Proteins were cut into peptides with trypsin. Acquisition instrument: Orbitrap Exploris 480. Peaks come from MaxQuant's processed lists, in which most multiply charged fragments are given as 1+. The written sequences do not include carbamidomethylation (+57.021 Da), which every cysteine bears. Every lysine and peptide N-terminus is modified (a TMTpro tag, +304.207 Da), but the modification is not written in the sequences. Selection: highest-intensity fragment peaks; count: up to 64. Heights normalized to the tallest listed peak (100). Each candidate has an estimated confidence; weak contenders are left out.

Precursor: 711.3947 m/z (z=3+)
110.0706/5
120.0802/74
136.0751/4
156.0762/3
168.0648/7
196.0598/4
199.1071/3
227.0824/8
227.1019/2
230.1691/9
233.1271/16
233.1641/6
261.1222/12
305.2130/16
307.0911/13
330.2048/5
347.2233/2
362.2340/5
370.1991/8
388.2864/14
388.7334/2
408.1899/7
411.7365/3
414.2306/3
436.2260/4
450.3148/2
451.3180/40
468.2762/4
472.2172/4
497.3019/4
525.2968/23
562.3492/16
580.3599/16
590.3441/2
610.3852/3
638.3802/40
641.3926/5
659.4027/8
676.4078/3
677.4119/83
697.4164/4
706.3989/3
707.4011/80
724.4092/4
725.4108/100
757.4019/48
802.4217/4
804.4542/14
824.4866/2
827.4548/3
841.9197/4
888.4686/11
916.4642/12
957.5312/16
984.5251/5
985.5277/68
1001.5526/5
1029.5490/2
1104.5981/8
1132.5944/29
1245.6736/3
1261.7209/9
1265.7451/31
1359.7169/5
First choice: unidentified
Neutral mass: 2131.162 Da